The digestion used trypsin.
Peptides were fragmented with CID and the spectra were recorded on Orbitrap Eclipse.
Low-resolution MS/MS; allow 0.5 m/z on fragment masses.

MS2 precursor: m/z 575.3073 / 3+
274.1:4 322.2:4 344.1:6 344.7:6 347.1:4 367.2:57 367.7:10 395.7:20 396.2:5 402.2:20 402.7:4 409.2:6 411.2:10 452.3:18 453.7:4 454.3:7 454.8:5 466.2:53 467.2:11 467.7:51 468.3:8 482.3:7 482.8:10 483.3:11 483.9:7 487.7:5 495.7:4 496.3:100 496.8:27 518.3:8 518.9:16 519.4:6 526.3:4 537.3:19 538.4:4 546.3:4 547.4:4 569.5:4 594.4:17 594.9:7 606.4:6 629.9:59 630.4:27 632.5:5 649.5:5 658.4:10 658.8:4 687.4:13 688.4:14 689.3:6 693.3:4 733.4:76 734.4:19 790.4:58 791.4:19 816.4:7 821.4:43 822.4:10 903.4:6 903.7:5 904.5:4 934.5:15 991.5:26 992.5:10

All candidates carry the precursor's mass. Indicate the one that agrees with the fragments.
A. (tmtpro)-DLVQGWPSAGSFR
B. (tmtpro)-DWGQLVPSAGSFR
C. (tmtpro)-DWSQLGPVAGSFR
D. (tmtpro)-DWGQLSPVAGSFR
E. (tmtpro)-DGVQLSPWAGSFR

C, that is, (tmtpro)-DWSQLGPVAGSFR.

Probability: 0.99
Identified fragments:
mz,ion
322.2,y_2
367.2,y_7²⁺
395.7,y_8²⁺
409.2,y_3
411.2,b_4²⁺
452.3,y_9²⁺
466.2,y_4
467.2,y_4 13C
467.7,b_5²⁺
496.3,b_6²⁺
537.3,y_5
538.4,y_5 13C
594.4,b_8²⁺
606.4,b_2
629.9,b_9²⁺
658.4,b_10²⁺
693.3,b_3
733.4,y_7
734.4,y_7 13C
790.4,y_8
791.4,y_8 13C
821.4,b_4
822.4,b_4 13C
934.5,b_5
991.5,b_6
992.5,b_6 13C